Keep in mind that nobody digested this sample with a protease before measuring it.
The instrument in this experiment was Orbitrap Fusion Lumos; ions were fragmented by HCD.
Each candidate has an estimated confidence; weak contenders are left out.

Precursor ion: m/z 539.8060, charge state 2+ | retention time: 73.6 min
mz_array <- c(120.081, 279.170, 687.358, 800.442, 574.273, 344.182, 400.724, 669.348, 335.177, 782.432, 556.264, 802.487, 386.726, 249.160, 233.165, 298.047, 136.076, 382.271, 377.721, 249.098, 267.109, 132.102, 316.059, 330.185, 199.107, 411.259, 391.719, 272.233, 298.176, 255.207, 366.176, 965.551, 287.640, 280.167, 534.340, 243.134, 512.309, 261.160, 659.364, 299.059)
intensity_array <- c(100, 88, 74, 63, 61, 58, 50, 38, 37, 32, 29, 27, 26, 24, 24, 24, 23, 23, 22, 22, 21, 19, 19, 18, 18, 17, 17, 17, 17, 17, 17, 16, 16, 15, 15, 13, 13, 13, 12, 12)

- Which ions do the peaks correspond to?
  [(120.081, "Imm-F"), (132.102, "y1"), (249.098, "b2-H2O"), (261.160, "y2-H2O"), (267.109, "b2"), (279.170, "y2"), (287.640, "b5++"), (335.177, "b6-H2O++"), (344.182, "b6++"), (366.176, "b3"), (391.719, "b7-H2O++"), (400.724, "b7++"), (556.264, "b5-H2O"), (574.273, "b5"), (659.364, "a6"), (669.348, "b6-H2O"), (687.358, "b6"), (782.432, "b7-H2O"), (800.442, "b7")]

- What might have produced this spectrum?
  EHVAHLLFL
Confidence: almost certain
Could also be: n/a

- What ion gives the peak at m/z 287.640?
  m/z 287.640 is labelled b5++, which refers to the first 5 residues (EHVAH), charge 2+.

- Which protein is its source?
  Alpha-1-acid glycoprotein 2 (ORM2, P19652), residues 114 to 122.

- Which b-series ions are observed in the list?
  b2, b3, b5, b6 and b7.